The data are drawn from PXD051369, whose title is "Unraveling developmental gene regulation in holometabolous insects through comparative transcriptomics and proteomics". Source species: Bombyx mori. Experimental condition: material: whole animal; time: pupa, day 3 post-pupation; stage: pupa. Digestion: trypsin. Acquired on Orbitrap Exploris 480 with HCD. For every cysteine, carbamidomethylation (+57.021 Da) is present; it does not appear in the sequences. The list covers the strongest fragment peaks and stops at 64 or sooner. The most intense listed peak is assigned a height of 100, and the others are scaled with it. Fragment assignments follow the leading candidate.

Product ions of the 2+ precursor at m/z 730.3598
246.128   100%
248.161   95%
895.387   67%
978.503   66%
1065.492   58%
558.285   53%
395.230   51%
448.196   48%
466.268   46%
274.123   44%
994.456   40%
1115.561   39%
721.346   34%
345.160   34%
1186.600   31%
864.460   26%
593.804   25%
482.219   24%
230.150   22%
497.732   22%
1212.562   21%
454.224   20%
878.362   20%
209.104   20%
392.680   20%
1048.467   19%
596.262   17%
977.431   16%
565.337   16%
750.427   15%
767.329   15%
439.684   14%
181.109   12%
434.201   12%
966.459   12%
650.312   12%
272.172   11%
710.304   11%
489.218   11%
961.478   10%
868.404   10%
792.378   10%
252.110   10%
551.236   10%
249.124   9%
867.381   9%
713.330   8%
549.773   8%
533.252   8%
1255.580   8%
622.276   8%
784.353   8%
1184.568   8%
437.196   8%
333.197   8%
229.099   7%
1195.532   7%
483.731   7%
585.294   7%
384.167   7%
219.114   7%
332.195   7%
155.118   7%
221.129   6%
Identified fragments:
y2	248.161
y3	395.230
y4	466.268
y5	565.337
y8	864.460
y9	978.503
y10	1115.561
y10++	558.285
y11	1186.600
y11++	593.804
b2	274.123
b3	345.160
b4	482.219
b5	596.262
b6	710.304
b7	767.329
b7++	384.167
b8	895.387
b8++	448.196
b9	994.456
b9++	497.732
b10	1065.492
b10++	533.252
b11	1212.562
y2-H2O	230.150
y9-NH3	961.478
y10-NH3++	549.773
y11-NH3++	585.294
b8-NH3	878.362
b8-NH3++	439.684
b9-NH3	977.431
b9-NH3++	489.218
b10-NH3	1048.467
b11-NH3	1195.532
a2	246.128
a4	454.224
a9	966.459
a11	1184.568
internal AH-CO	181.109
internal AH	209.104
internal AF	219.114
internal FT-CO	221.129
internal FT	249.124
internal HN	252.110
Hits:
- CLAHNNGQVAFTK (0.99)
Modified residues: only the fixed ones; Precursor error: +0.9 ppm; Explained intensity: 85%; Cleavages seen: 10 of 12; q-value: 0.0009; Protein's organism: Bombyx mori; Precursor neutral mass: 1458.705 Da